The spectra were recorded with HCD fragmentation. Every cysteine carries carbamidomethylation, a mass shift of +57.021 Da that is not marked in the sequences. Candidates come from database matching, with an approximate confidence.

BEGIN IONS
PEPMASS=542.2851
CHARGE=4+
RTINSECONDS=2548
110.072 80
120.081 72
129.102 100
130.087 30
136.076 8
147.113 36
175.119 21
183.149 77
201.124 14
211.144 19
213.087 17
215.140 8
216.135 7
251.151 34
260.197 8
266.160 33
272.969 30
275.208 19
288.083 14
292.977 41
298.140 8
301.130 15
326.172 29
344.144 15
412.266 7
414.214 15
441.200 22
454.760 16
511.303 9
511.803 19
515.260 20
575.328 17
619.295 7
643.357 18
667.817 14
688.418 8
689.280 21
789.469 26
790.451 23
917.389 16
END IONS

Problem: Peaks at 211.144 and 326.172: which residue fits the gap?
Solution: Observed 115.028, residue mass 115.027, matched to aspartate (D).

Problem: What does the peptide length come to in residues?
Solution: Peptide length = 19 residues.

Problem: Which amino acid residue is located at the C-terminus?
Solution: Lysine (K)

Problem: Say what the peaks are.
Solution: 147.113 y1, 275.208 y2, 412.266 y3, 575.328 y4, 688.418 y5, 789.469 y6, 211.144 b2, 326.172 b3, 441.200 b4, 129.102 y1-H2O, 130.087 y1-NH3, 454.760 y7-H2O(2+), 511.303 y8-H2O(2+), 183.149 a2, 215.140 internal TL, 216.135 internal SK, 251.151 internal LH, 266.160 internal HK, 288.083 internal DDG, 301.130 internal YH, 344.144 internal LDD, 414.214 internal LYH, 515.260 internal HTLY, 110.072 imm H, 136.076 imm Y

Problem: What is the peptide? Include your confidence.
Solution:
- PLDDGASKLDDLHTLYHKK: 0.99